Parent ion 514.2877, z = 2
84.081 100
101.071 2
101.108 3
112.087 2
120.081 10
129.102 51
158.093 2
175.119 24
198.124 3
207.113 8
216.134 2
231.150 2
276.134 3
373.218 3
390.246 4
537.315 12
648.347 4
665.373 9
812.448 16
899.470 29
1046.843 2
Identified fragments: 84.081 = K-NH3 immonium; 101.071 = Q immonium; 101.108 = a1; 112.087 = R-NH3 immonium; 120.081 = F immonium; 158.093 = y1-NH3; 175.119 = y1; 198.124 = b2-H2O; 216.134 = b2; 276.134 = internal FQ; 373.218 = y3-NH3; 390.246 = y3; 537.315 = y4; 648.347 = y5-NH3; 665.373 = y5; 812.448 = y6; 899.470 = y7
Call: KSFQFSKR
How sure: 99%
Not ruled out: -
PTMs: none
Formula: C47H74N14O12
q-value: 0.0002
Order not shown by the fragments: S6-K7

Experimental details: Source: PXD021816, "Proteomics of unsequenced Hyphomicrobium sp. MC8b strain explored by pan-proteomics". Sample organism: Hyphomicrobium sp. MC8b. Sample conditions: strain: MC8b; material: cells; medium: mineral minimal medium; time: exponential phase; genome: PRJEB40967. The protease used was trypsin. Instrument for these spectra: Q Exactive HF.